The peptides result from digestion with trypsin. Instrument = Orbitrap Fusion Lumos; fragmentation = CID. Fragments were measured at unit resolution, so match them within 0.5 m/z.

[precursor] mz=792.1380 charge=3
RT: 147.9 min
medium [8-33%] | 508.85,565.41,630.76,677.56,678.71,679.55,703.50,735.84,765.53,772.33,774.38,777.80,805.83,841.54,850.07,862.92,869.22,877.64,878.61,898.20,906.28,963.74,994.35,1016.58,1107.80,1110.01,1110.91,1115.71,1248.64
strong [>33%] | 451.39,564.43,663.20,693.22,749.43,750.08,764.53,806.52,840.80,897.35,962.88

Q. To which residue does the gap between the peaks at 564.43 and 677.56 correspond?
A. Difference 113.13, in line with leucine or isoleucine (L/I) (residue mass 113.08).

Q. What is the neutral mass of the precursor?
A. Neutral mass: 2373.392 Da; formula: (m/z − 1.00728) × 3.

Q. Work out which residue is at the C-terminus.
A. Lysine, written K.

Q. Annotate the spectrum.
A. 451.39 is y1 +K[TMTpro] | 564.43 is y2 +I | 677.56 is y3 +I | 764.53 is y4 +S | 877.64 is y5 +L | 678.71 is y9^2+ | 693.22 is b9^2+ | 749.43 is b10^2+ +L | 805.83 is b11^2+ +L | 906.28 is b13^2+ +SI | 962.88 is b14^2+ +I | 565.41 is y2 isotope | 765.53 is y4 isotope

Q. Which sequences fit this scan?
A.
1) [TMTpro]-NEQFPVLDHLLSIIK[TMTpro] [99%]